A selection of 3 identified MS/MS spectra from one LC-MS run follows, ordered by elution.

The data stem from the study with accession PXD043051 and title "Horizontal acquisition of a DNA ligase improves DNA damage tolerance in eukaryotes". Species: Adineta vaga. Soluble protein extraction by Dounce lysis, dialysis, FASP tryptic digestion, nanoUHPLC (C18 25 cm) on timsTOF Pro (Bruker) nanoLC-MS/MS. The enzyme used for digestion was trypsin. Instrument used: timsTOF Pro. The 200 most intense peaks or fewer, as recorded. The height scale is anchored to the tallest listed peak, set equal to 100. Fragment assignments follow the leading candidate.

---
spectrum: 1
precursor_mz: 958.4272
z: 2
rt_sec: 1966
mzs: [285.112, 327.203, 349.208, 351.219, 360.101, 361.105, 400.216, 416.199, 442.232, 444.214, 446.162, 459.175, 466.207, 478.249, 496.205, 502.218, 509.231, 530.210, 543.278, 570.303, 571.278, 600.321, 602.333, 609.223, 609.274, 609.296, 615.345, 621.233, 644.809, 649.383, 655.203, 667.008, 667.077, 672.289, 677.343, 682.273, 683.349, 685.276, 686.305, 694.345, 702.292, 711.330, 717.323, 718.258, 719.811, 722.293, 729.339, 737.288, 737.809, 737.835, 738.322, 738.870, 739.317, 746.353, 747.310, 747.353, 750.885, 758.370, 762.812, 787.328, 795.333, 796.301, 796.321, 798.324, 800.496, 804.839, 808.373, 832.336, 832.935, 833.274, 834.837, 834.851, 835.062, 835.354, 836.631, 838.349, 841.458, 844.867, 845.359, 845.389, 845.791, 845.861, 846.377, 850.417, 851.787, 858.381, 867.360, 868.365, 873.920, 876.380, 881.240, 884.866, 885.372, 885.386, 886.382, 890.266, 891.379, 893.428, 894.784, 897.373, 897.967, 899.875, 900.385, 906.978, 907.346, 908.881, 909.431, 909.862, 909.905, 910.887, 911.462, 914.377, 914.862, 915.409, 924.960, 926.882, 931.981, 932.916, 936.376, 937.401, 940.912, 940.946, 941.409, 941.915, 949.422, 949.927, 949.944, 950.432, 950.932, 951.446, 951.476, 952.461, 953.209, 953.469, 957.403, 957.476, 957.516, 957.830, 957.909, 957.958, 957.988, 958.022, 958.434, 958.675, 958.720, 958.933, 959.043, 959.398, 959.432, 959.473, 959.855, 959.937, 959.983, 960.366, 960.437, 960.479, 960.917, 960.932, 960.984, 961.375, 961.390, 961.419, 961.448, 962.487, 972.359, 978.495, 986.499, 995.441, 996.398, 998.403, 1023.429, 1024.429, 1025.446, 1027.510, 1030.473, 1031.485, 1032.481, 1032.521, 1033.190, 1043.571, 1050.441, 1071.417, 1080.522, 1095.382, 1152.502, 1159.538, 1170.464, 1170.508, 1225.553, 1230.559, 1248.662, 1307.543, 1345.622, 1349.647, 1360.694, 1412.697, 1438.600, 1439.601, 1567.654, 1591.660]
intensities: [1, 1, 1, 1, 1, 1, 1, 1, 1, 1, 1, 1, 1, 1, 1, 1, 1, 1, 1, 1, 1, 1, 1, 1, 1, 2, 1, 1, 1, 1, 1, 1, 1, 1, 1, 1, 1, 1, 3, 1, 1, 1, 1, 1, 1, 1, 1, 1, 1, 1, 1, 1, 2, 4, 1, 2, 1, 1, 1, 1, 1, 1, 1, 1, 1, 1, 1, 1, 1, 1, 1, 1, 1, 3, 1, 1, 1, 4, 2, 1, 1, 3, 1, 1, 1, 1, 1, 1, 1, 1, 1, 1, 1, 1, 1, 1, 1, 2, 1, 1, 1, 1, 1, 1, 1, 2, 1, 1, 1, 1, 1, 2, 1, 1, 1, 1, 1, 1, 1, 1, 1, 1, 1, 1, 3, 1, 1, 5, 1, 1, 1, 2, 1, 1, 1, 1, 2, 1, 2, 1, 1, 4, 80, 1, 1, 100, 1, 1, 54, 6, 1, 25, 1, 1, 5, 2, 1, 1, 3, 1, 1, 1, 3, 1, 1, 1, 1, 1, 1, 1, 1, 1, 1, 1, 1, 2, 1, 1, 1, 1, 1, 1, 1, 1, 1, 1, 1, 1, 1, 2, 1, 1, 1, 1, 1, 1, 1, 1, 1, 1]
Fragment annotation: 349.208 y_3; 478.249 y_4; 609.296 y_5; 746.353 y_6; 893.428 y_7; 1030.473 y_8; 1159.538 y_9; 1230.559 y_10; 737.809 y_12^2+; 795.333 y_13^2+; 844.867 y_14^2+; 908.881 y_15^2+; 327.203 b_3; 442.232 b_4; 571.278 b_5; 686.305 b_6; 1023.429 b_9; 1170.508 b_10; 1307.543 b_11; 1438.600 b_12; 719.811 b_12^2+; 1567.654 b_13; 834.851 b_14^2+; 885.386 b_15^2+; 729.339 y_6-17; 876.380 y_7-17; 899.875 y_15-18^2+; 739.317 b_7-18; 1152.502 b_10-18; 543.278 a_5; 995.441 a_9; 949.422 prec-18^2+; 958.434 prec^2+; 459.175 internal VDED; 747.353 y_6 isotope; 900.385 y_15-18^2+ isotope; 949.927 prec-18^2+ isotope; 958.933 prec^2+ isotope; 959.432 prec^2+ 2nd isotope; 959.937 prec^2+ 3rd isotope; 1024.429 b_9 isotope; 1439.601 b_12 isotope
Top hit: VQVDEDAEHFHMETTK
P(correct): 99%
Backbone bonds with an ion: 15 of 15; Neutral mass: 1914.840 Da

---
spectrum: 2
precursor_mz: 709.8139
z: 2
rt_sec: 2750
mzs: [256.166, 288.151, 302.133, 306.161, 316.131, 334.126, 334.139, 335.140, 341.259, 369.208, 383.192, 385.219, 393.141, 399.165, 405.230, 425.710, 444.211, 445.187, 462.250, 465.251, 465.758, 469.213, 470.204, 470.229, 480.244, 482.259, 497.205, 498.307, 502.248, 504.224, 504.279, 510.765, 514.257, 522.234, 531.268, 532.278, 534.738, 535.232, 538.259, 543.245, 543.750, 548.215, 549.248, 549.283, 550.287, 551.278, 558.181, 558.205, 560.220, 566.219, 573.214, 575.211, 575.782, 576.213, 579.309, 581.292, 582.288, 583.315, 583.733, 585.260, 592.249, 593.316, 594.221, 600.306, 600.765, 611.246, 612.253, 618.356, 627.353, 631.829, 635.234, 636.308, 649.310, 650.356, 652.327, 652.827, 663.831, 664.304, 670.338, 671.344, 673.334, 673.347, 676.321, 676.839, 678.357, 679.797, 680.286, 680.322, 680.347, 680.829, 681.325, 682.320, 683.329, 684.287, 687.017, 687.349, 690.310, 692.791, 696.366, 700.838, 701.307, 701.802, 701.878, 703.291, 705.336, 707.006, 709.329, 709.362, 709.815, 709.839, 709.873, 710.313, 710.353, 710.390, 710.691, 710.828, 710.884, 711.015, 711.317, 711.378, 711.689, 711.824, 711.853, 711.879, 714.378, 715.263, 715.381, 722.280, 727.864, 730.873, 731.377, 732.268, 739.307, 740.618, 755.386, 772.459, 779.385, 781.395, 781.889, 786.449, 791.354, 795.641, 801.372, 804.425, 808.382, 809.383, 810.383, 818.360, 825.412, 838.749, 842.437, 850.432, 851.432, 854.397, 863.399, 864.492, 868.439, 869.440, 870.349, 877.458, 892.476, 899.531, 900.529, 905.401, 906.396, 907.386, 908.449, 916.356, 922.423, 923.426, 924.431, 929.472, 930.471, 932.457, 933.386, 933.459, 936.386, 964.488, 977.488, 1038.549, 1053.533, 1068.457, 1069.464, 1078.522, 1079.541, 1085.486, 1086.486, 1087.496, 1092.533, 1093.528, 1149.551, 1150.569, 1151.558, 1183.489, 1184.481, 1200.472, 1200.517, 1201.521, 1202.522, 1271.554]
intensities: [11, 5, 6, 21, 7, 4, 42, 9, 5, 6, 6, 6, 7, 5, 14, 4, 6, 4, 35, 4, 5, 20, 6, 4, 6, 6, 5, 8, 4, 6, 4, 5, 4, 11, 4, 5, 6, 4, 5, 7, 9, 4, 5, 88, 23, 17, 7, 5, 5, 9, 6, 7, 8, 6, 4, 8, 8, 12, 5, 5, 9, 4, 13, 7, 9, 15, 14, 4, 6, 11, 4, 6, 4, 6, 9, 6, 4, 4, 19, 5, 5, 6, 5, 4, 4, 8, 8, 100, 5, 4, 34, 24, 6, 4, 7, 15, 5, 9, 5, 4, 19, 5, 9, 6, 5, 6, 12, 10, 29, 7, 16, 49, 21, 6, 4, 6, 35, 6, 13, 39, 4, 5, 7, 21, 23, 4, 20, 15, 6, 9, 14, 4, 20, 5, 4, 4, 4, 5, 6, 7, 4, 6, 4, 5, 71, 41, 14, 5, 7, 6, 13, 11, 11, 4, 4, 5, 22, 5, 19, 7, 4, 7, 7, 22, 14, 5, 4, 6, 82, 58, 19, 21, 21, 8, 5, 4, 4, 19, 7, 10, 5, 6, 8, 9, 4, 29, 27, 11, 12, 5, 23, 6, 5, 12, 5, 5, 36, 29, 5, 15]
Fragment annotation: 306.161 y_2; 405.230 y_3; 462.250 y_4; 549.283 y_5; 680.322 y_6; 808.382 y_7; 922.423 y_8; 1085.486 y_9; 543.245 y_9^2+; 1200.517 y_10; 600.765 y_10^2+; 1271.554 y_11; 334.139 b_3; 497.205 b_4; 611.246 b_5; 739.307 b_6; 870.349 b_7; 288.151 y_2-18; 531.268 y_5-18; 791.354 y_7-17; 905.401 y_8-17; 1068.457 y_9-17; 534.738 y_9-17^2+; 1183.489 y_10-17; 592.249 y_10-17^2+; 316.131 b_3-18; 594.221 b_5-17; 722.280 b_6-17; 469.213 a_4; 701.307 prec-17^2+; 709.815 prec^2+; 393.141 internal DYN; 335.140 b_3 isotope; 543.750 y_9^2+ isotope; 550.287 y_5 isotope; 681.325 y_6 isotope; 701.802 prec-17^2+ isotope; 710.313 prec^2+ isotope; 809.383 y_7 isotope; 810.383 y_7 2nd isotope; 923.426 y_8 isotope; 924.431 y_8 2nd isotope; 1069.464 y_9-17 isotope; 1086.486 y_9 isotope; 1087.496 y_9 2nd isotope; 1201.521 y_10 isotope; 1202.522 y_10 2nd isotope
Top hit: FADYNQMSGVMR
P(correct): 99%
Backbone bonds with an ion: 10 of 11; Neutral mass: 1417.613 Da

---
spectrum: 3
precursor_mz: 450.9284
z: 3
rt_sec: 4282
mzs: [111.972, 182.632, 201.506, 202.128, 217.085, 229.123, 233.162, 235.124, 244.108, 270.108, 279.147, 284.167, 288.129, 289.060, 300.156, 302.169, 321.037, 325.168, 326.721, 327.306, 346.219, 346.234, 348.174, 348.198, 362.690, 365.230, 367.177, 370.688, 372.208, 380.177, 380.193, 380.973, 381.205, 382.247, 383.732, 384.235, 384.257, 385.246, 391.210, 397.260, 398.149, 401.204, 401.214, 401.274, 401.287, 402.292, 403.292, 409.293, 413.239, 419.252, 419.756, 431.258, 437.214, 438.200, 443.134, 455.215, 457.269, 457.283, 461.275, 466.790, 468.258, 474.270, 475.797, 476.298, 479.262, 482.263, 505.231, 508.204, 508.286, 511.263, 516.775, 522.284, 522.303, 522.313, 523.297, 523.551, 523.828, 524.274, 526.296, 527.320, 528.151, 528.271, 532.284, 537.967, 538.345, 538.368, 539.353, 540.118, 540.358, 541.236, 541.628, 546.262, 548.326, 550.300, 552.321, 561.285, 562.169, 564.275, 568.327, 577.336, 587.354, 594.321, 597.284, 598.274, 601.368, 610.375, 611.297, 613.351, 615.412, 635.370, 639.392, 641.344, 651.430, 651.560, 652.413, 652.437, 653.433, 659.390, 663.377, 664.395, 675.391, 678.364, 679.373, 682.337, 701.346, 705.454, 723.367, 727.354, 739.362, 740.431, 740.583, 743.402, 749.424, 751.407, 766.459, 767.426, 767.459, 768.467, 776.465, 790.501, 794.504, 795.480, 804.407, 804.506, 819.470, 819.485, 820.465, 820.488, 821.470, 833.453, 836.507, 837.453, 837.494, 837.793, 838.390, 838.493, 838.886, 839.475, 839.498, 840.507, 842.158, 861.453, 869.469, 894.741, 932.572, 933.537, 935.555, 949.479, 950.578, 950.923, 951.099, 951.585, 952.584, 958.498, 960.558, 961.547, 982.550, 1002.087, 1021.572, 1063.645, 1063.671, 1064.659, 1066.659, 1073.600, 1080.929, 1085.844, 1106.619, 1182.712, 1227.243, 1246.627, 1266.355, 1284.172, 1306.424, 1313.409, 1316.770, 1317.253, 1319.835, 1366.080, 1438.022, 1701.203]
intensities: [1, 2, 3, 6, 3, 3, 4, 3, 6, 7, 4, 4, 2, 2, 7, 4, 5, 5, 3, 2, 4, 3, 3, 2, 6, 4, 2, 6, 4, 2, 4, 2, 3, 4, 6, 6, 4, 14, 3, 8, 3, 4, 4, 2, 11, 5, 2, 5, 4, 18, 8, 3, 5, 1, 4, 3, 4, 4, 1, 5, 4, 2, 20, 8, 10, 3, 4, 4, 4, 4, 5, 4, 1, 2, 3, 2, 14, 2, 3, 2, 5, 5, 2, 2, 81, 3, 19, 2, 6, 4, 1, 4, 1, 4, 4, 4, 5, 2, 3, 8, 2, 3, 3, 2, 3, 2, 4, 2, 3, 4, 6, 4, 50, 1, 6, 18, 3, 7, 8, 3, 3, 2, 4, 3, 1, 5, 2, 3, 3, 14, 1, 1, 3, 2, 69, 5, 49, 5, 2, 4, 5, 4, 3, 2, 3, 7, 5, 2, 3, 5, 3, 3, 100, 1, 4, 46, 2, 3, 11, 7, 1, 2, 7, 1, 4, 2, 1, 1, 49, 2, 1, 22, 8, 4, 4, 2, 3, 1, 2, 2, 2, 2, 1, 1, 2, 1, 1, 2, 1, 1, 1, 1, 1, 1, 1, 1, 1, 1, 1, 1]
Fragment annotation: 401.287 y_3; 538.345 y_4; 651.430 y_5; 766.459 y_6; 383.732 y_6^2+; 837.494 y_7; 419.252 y_7^2+; 950.578 y_8; 475.797 y_8^2+; 1063.671 y_9; 401.204 b_4; 384.257 y_3-17; 749.424 y_6-17; 819.485 y_7-18; 820.465 y_7-17; 932.572 y_8-18; 466.790 y_8-18^2+; 523.828 y_9-17^2+; 270.108 b_3-18; 682.337 b_7-18; 300.156 internal LAD; 413.239 internal DILA; 437.214 internal ADIH; 479.262 internal DIHL; 402.292 y_3 isotope; 403.292 y_3 2nd isotope; 419.756 y_7^2+ isotope; 476.298 y_8^2+ isotope; 539.353 y_4 isotope; 540.358 y_4 2nd isotope; 652.437 y_5 isotope; 767.459 y_6 isotope; 768.467 y_6 2nd isotope; 820.488 y_7-18 isotope; 821.470 y_7-17 isotope; 838.493 y_7 isotope; 839.498 y_7 2nd isotope; 840.507 y_7 3rd isotope; 951.585 y_8 isotope; 952.584 y_8 2nd isotope
Top hit: ATDILADIHLLR
P(correct): 99%
Backbone bonds with an ion: 7 of 11; Neutral mass: 1349.763 Da